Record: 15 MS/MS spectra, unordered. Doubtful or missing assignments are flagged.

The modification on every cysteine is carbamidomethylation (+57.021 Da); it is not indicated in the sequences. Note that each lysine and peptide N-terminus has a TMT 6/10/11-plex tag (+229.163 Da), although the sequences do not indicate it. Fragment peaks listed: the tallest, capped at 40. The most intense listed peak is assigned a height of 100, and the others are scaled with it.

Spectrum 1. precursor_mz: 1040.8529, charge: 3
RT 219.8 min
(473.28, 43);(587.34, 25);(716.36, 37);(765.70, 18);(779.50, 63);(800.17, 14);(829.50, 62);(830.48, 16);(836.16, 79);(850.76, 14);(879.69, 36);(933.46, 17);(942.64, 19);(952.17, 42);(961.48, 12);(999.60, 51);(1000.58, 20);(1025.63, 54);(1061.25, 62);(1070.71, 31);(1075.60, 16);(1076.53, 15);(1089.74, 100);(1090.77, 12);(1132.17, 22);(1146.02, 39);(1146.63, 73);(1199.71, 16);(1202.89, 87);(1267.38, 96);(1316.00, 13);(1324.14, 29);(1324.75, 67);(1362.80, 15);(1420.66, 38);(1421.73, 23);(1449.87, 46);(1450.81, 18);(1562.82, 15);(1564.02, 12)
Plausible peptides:
  SPWSMDENLMHISYEAGILENPK via the M+1 peak	60%
  SPWSMDEN[+0.9840]LMHISYEAGILENPK	20%
The 1 Da shift has two readings: isotope or deamidation.
Identified fragments (top candidate):
| m/z | ion |
|---|---|
| 1089.74 | b_17²⁺ |
| 1267.38 | b_20²⁺ |
| 1202.89 | b_19²⁺ |
| 836.16 | b_12²⁺ |
| 779.50 | b_11²⁺ |
| 829.50 | y_5 |
| 1061.25 | b_16²⁺ |
| 1025.63 | b_15²⁺ |
| 999.60 | y_7 |
| 1449.87 | y_11 |
| 473.28 | y_2 |
| 952.17 | b_14-H2O²⁺ |
| 1146.02 | b_18²⁺ |
| 1420.66 | b_10 |
| 716.36 | y_4 |
| 879.69 | b_13²⁺ |
| 1070.71 | y_8 |
| 1324.14 | b_21²⁺ |
| 587.34 | y_3 |
| 1421.73 | b_10 M+1 |
| 1000.58 | y_7 M+1 |
| 942.64 | y_6 |
| 1450.81 | y_11 M+1 |
| 933.46 | b_6 |
| 830.48 | y_5 M+1 |
| 1199.71 | y_9 |
| 1562.82 | y_12 |
| 1362.80 | y_10 |
| 850.76 | y_13²⁺ |
| 1564.02 | y_12 M+1 |

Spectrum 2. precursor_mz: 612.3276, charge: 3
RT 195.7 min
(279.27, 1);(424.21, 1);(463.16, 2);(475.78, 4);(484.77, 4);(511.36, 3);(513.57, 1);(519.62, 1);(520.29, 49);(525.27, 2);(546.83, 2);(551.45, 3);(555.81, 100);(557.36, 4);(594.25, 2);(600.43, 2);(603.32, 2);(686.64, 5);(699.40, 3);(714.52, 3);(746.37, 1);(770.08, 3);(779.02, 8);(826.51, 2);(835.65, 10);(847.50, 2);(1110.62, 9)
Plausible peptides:
  LSTSQTPQQQVELF	60%
Identified fragments:
| m/z | ion |
|---|---|
| 835.65 | b_13²⁺ |
| 779.02 | b_12²⁺ |
| 714.52 | b_11²⁺ |
| 770.08 | b_12-H2O²⁺ |
| 847.50 | b_6 |

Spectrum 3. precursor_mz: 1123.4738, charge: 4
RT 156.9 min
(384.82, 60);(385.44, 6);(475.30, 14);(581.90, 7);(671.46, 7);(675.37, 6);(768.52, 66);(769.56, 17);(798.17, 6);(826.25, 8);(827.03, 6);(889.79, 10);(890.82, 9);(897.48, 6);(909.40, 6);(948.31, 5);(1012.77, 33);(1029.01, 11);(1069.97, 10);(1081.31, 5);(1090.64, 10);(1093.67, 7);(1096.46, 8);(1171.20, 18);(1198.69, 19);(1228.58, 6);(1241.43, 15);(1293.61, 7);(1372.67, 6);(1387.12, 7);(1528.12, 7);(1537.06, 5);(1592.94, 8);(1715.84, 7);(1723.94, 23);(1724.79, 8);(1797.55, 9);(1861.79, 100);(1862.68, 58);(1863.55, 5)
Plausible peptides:
  KEDSDEDEDEEDEDDSDEDEDEEDEFEPPVVK via the M+1 peak	90%
Bond coverage: 13 of 31
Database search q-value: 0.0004
Protein: Nucleolin (Ncl, P13383)
Identified fragments:
| m/z | ion |
|---|---|
| 1861.79 | b_27²⁺ |
| 768.52 | y_5 |
| 384.82 | y_5²⁺ |
| 1012.77 | b_13²⁺ |
| 1723.94 | b_25²⁺ |
| 1171.20 | b_16²⁺ |
| 769.56 | y_5 M+1 |
| 475.30 | y_2 |
| 1069.97 | b_14²⁺ |
| 1797.55 | b_26²⁺ |
| 826.25 | b_10²⁺ |
| 1592.94 | b_23-H2O²⁺ or b_23-NH3²⁺ |
| 581.90 | b_6²⁺ |
| 1528.12 | b_22-H2O²⁺ |
| 671.46 | y_4 |
| 897.48 | y_6 |
| 1228.58 | b_17²⁺ |
| 1537.06 | b_22²⁺ |
| 948.31 | b_12²⁺ |

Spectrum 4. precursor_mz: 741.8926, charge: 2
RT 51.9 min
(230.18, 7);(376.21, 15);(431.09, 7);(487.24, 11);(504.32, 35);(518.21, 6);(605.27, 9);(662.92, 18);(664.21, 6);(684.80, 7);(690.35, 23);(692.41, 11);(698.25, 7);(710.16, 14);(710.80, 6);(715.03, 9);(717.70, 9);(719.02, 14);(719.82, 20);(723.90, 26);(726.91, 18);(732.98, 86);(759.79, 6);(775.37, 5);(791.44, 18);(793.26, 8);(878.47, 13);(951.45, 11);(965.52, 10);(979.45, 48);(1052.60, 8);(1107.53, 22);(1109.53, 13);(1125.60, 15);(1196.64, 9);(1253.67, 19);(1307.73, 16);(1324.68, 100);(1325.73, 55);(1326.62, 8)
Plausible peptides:
  GSGSSSTGEQK	99%
Bond coverage: 9 of 10
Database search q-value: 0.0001
Protein: Stress-70 protein, mitochondrial (Hspa9, P48721)
Identified fragments:
| m/z | ion |
|---|---|
| 732.98 | p-H2O²⁺ |
| 979.45 | b_9 |
| 504.32 | y_2 |
| 690.35 | y_4 |
| 1107.53 | b_10 |
| 791.44 | y_5 |
| 376.21 | y_1 |
| 1109.53 | y_9 |
| 878.47 | y_6 |
| 692.41 | b_6 |
| 951.45 | a_9 |
| 487.24 | y_2-NH3 |
| 965.52 | y_7 |
| 605.27 | b_5 |
| 1196.64 | y_10 |
| 793.26 | b_7 |
| 1052.60 | y_8 |
| 431.09 | b_3 |
| 518.21 | b_4 |
| 664.21 | a_6 |
| 775.37 | b_7-H2O |

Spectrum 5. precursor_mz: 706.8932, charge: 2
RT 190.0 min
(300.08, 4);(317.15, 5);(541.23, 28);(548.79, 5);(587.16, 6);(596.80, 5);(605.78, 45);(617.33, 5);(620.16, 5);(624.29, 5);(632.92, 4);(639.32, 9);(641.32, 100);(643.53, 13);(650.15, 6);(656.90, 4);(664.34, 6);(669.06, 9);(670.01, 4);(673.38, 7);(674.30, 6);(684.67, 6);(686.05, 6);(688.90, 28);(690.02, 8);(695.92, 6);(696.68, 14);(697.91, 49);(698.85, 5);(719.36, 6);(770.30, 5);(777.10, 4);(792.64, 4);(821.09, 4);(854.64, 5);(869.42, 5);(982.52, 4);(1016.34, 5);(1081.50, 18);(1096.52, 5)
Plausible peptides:
  SPQTPELVEAL	99%
Bond coverage: 5 of 10
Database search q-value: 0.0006
Identified fragments:
| m/z | ion |
|---|---|
| 697.91 | p-H2O²⁺ |
| 1081.50 | b_8 |
| 643.53 | b_4 |
| 673.38 | y_6 |
| 1096.52 | y_10 |
| 869.42 | b_6 |
| 317.15 | b_1 |
| 770.30 | y_7 |

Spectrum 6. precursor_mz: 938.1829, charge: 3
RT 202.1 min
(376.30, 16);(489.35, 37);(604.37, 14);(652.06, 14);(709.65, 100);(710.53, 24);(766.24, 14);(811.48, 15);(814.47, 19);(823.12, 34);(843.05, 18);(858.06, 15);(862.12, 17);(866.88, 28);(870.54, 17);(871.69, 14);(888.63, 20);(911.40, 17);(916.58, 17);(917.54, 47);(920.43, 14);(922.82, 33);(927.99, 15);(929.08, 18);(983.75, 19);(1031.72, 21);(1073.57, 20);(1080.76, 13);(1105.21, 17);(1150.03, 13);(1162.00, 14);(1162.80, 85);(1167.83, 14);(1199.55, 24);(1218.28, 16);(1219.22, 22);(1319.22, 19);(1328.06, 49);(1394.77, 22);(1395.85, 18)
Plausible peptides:
  WVTAKEEDLNSFSIEDLK via the M+1 peak	98%
Bond coverage: 9 of 17
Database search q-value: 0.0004
Protein: Leukotriene A-4 hydrolase (Lta4h, P30349)
Identified fragments:
| m/z | ion |
|---|---|
| 709.65 | b_8²⁺ |
| 489.35 | y_2 |
| 823.12 | b_10²⁺ |
| 866.88 | b_11²⁺ |
| 1394.77 | y_10 |
| 983.75 | b_13²⁺ |
| 1395.85 | y_10 M+1 |
| 916.58 | y_6-NH3 |
| 376.30 | y_1 |
| 766.24 | b_9²⁺ |
| 1162.00 | b_16²⁺ |
| 604.37 | y_3 |
| 1167.83 | y_8 |
| 652.06 | b_7²⁺ |
| 1080.76 | y_7 |

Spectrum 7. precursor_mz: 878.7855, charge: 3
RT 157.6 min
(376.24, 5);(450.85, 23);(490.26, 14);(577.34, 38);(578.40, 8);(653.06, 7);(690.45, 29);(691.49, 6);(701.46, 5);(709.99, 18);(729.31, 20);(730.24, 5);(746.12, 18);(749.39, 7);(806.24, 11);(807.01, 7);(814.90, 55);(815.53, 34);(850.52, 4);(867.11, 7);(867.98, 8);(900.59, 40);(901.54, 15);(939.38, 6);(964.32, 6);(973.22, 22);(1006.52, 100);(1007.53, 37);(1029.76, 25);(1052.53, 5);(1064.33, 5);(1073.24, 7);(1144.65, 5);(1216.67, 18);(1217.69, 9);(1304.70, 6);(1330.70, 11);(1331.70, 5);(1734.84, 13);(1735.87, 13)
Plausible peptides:
  VYEQEQPLNCDEPILSNK	99%
Bond coverage: 10 of 17
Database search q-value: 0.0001
Protein: Phosphatidylethanolamine-binding protein 1 (Pebp1, P31044)
Identified fragments:
| m/z | ion |
|---|---|
| 1006.52 | b_6 |
| 814.90 | y_12²⁺ |
| 900.59 | y_6 |
| 577.34 | y_3 |
| 690.45 | y_4 |
| 1029.76 | b_15²⁺ or y_7 |
| 450.85 | y_6²⁺ |
| 973.22 | b_14²⁺ |
| 709.99 | y_10²⁺ |
| 746.12 | b_10²⁺ |
| 1216.67 | b_8 |
| 901.54 | y_6 M+1 |
| 490.26 | y_2 |
| 1735.87 | b_12 M+1 |
| 1734.84 | b_12 |
| 806.24 | y_12-H2O²⁺ or y_12-NH3²⁺ |
| 1330.70 | b_9 |
| 1217.69 | b_8 M+1 |
| 867.98 | b_12²⁺ |
| 578.40 | y_3 M+1 |
| 1073.24 | b_16²⁺ |
| 749.39 | b_4 |
| 653.06 | y_9²⁺ |
| 691.49 | y_4 M+1 |
| 1304.70 | y_9 |
| 1144.65 | y_8 |
| 376.24 | y_1 |
| 1331.70 | b_9 M+1 |
| 850.52 | a_5 |

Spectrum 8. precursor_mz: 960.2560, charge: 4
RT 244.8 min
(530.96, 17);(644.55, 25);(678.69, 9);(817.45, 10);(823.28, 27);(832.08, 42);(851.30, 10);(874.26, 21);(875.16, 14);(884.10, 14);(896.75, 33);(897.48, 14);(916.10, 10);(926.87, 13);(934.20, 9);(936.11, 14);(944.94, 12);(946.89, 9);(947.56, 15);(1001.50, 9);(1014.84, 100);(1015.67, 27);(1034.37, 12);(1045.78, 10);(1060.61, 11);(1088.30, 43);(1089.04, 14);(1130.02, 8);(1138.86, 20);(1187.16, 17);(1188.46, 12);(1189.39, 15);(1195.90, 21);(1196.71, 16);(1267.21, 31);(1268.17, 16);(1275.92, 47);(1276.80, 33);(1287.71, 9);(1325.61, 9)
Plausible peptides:
  LFSSPWLQVCNTFPAIIDYFPGSHN[+0.9840]QVLK	40%
  LFSSPWLQVCN[+0.9840]TFPAIIDYFPGSHNQVLK	20%
  LFSSPWLQVCNTFPAIIDYFPGSHNQ[+0.9840]VLK	10%
  LFSSPWLQVCNTFPAIIDYFPGSHNQVLK via the M+1 peak	5%
Identified fragments (top candidate):
| m/z | ion |
|---|---|
| 1014.84 | y_16²⁺ |
| 1275.92 | y_20²⁺ |
| 832.08 | b_12²⁺ |
| 1267.21 | y_20-H2O²⁺ |
| 947.56 | b_6 |
| 1089.04 | y_17²⁺ |
| 944.94 | b_14-H2O²⁺ |
| 1060.61 | b_7 |
| 851.30 | y_20³⁺ |
| 1325.61 | y_21²⁺ |
| 1287.71 | b_9 |

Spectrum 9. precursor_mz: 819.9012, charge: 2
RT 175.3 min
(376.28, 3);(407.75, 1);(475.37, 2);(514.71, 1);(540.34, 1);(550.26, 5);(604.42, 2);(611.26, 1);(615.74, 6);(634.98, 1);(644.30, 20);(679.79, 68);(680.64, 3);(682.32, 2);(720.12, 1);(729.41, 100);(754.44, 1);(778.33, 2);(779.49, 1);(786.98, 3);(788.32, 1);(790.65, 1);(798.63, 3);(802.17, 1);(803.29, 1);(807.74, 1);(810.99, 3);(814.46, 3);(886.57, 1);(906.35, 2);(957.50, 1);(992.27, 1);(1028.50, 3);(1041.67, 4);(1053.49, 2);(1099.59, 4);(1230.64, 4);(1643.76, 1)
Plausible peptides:
  NINADEAAAMGAVY	90%
Bond coverage: 5 of 13
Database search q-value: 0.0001
Protein: Hypoxia up-regulated protein 1 (Hyou1, Q63617)
Identified fragments:
| m/z | ion |
|---|---|
| 729.41 | a_5 |
| 644.30 | b_11²⁺ |
| 1230.64 | b_10 |
| 1099.59 | b_9 |
| 1028.50 | b_8 |
| 810.99 | p-H2O²⁺ |
| 957.50 | b_7 |
| 611.26 | y_6 |

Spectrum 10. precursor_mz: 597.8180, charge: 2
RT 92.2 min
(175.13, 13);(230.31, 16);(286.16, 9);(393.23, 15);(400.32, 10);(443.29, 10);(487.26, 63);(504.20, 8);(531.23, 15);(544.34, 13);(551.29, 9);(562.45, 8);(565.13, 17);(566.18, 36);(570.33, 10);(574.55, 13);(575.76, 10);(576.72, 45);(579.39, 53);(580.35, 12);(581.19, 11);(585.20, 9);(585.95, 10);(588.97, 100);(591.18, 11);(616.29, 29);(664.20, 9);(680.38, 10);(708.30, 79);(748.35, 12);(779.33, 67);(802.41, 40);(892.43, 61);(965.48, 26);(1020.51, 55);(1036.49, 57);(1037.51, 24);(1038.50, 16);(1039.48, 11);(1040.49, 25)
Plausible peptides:
  YGEEALQR	99%
Bond coverage: 6 of 7
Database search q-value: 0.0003
Identified fragments:
| m/z | ion |
|---|---|
| 588.97 | p-H2O²⁺ |
| 708.30 | b_4 |
| 779.33 | b_5 |
| 487.26 | y_4 |
| 892.43 | b_6 |
| 1020.51 | b_7 |
| 579.39 | b_3 |
| 802.41 | y_7 |
| 616.29 | y_5 |
| 393.23 | b_1 |
| 175.13 | y_1 |
| 580.35 | b_3 M+1 |
| 551.29 | a_3 |
| 286.16 | y_2-NH3 |

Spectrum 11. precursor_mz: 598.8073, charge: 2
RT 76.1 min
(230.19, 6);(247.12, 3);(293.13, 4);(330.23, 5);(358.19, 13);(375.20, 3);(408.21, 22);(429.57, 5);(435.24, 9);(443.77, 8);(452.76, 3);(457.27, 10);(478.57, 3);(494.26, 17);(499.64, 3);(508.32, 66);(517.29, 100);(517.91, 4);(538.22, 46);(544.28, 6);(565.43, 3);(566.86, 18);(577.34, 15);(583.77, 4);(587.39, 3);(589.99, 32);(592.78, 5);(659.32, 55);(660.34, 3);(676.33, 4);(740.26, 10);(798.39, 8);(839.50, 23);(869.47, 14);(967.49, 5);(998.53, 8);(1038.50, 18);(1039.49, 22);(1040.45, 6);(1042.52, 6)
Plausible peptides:
  QVSDRAEY	99%
Bond coverage: 6 of 7
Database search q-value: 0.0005
Protein: Long-chain-fatty-acid--CoA ligase 5 (Acsl5, O88813)
Identified fragments:
| m/z | ion |
|---|---|
| 508.32 | b_7²⁺ |
| 659.32 | b_4 |
| 538.22 | y_4 |
| 589.99 | p-H2O²⁺ |
| 839.50 | y_7 |
| 408.21 | b_5²⁺ |
| 869.47 | b_6-NH3 |
| 358.19 | b_1 |
| 457.27 | b_2 |
| 740.26 | y_6 |
| 798.39 | b_5-NH3 |
| 998.53 | b_7-NH3 |
| 544.28 | b_3 |
| 330.23 | a_1 |
| 293.13 | y_2-H2O |
| 660.34 | b_4 M+1 |

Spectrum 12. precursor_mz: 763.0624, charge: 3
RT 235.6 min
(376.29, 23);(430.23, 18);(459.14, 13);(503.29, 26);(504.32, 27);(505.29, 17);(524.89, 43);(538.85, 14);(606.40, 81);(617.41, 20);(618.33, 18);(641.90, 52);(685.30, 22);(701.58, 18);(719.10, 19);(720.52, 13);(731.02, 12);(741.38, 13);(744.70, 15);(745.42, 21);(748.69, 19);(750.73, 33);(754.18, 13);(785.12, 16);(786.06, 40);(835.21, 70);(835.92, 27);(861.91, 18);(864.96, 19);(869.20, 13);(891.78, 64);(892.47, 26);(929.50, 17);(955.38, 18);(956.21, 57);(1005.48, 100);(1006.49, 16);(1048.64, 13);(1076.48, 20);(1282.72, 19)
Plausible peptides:
  FVPAFSGLYAPYWEPSAR	90%
Bond coverage: 8 of 17
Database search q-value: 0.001
Identified fragments:
| m/z | ion |
|---|---|
| 1005.48 | y_8 |
| 606.40 | b_9²⁺ |
| 956.21 | y_17²⁺ |
| 641.90 | b_10²⁺ |
| 524.89 | b_8²⁺ |
| 503.29 | y_8²⁺ |
| 745.42 | y_6 |
| 1076.48 | y_9 |
| 748.69 | y_13²⁺ |
| 1282.72 | b_10 |
| 864.96 | b_13²⁺ |
| 430.23 | y_4 |
| 929.50 | b_14²⁺ |
| 1006.49 | y_8 M+1 |
| 538.85 | y_9²⁺ |
| 1048.64 | b_8 |

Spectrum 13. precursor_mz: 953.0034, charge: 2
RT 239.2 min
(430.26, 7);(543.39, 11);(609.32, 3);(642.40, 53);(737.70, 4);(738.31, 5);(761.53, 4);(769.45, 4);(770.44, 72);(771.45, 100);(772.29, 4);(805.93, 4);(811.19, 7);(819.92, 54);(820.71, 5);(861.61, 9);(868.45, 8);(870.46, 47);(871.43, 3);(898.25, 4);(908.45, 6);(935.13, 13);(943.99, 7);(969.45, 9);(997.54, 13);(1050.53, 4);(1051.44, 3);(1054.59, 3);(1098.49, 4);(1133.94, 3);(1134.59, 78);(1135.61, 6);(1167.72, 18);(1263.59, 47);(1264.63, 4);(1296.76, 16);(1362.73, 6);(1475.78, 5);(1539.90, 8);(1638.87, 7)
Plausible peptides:
  SLLVEPEGLENEVTF	99%
Bond coverage: 11 of 14
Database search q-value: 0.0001
Identified fragments:
| m/z | ion |
|---|---|
| 771.45 | b_5 |
| 1134.59 | y_10 |
| 642.40 | b_4 |
| 1263.59 | y_11 |
| 1167.72 | b_9 |
| 1296.76 | b_10 |
| 997.54 | b_7 |
| 543.39 | b_3 |
| 1539.90 | b_12 |
| 868.45 | b_6 |
| 1638.87 | b_13 |
| 430.26 | b_2 |
| 943.99 | p-H2O²⁺ |
| 908.45 | y_8 |
| 1362.73 | y_12 |
| 1135.61 | y_10 M+1 |
| 738.31 | y_6 |
| 1475.78 | y_13 |
| 1264.63 | y_11 M+1 |
| 772.29 | b_5 M+1 |
| 1054.59 | b_8 |
| 609.32 | y_5 |

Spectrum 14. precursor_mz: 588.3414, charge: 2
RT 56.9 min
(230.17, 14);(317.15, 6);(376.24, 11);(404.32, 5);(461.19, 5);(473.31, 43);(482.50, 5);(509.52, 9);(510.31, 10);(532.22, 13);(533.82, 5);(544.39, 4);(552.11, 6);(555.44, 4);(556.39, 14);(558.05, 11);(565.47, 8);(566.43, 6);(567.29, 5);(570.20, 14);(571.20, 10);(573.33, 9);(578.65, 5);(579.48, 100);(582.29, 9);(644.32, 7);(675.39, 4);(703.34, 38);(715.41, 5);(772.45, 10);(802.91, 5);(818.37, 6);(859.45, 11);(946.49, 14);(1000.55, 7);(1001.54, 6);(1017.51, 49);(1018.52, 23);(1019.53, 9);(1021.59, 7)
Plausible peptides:
  SSGAGNPK	99%
Bond coverage: 5 of 7
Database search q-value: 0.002
Protein: Acyl-CoA dehydrogenase family member 11 (Acad11, B3DMA2)
Identified fragments:
| m/z | ion |
|---|---|
| 579.48 | p-H2O²⁺ |
| 473.31 | y_2 |
| 703.34 | b_6 |
| 532.22 | b_4 |
| 859.45 | y_7 |
| 376.24 | y_1 or a_2 |
| 772.45 | y_6 |
| 644.32 | y_4 |
| 317.15 | b_1 |
| 715.41 | y_5 |
| 404.32 | b_2 |
| 461.19 | b_3 |
| 675.39 | a_6 |

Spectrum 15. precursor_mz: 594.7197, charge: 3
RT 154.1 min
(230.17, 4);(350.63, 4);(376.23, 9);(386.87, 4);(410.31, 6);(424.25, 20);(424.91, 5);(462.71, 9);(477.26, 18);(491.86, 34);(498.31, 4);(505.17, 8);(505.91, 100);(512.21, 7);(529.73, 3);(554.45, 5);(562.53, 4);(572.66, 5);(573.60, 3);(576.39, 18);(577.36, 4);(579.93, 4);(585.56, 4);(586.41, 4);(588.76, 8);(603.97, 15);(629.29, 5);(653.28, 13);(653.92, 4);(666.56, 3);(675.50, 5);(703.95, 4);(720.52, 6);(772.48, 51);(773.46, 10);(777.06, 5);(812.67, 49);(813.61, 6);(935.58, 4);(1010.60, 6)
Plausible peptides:
  LKFYPVVTK	99%
Bond coverage: 7 of 8
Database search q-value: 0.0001
Identified fragments:
| m/z | ion |
|---|---|
| 505.91 | b_4²⁺ |
| 772.48 | y_5 |
| 424.25 | b_3²⁺ |
| 477.26 | y_2 |
| 576.39 | y_3 |
| 603.97 | b_6²⁺ |
| 653.28 | b_7²⁺ |
| 773.46 | y_5 M+1 |
| 376.23 | y_1 |
| 588.76 | p-H2O³⁺ |
| 1010.60 | b_4 |
| 720.52 | y_8²⁺ |
| 675.50 | y_4 |
| 554.45 | b_5²⁺ |
| 935.58 | y_6 |
| 577.36 | y_3 M+1 |
| 703.95 | b_8²⁺ |
| 386.87 | y_5²⁺ |

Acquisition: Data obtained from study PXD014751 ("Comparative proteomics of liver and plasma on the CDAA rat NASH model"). This one is from Rattus norvegicus. Sample conditions: strain: Han Wistar (RjHan:WI); time: 12 weeks on diet; diet: CDAA and CSAA animals mixed in one TMT plex. Cleaved with trypsin. The peptide ions were fragmented by CID; the mass spectrometer was Orbitrap Fusion Lumos. Fragment tolerance: 0.5 m/z.